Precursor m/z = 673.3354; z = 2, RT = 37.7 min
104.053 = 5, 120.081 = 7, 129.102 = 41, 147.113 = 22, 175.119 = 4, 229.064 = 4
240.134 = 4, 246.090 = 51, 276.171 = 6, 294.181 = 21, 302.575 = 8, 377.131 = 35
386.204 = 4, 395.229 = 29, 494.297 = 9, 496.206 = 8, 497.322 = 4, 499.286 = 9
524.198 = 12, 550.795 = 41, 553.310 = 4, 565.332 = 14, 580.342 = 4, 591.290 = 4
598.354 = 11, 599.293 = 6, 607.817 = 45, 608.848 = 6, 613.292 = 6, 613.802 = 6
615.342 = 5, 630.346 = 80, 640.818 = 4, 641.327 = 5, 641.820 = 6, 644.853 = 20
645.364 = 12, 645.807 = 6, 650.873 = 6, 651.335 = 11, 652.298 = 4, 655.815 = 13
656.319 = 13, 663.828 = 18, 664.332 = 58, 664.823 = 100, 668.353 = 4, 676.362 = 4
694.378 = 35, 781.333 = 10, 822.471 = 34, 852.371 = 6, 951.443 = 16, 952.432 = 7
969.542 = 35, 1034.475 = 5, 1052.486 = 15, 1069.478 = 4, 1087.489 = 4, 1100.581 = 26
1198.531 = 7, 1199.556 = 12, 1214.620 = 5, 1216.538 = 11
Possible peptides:
1) MNMFKEAVTFK | 99%
Mass error: -0.6 ppm | Share of listed intensity explained: 69% | Bond coverage: 10 of 10 | Residues whose order the peaks leave open: none
Annotation:
mz,ion
104.05,imm(M)
120.08,imm(F)
129.10,y1-H2O
147.11,y1
229.06,b2-NH3
246.09,b2
276.17,y2-H2O
294.18,y2
377.13,b3
395.23,y3
494.30,y4
496.21,a4
524.20,b4
550.80,y9 2+
565.33,y5
607.82,y10 2+
652.30,b5
664.33,parent-H2O 2+
664.82,parent-NH3 2+
676.36,y6-H2O
694.38,y6
781.33,b6
822.47,y7
852.37,b7
951.44,b8
969.54,y8
1034.48,b9-H2O
1052.49,b9
1100.58,y9
1199.56,b10
1214.62,y10

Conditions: Sample conditions: run type: standard. Fragmented by HCD. Material: synthetic peptides.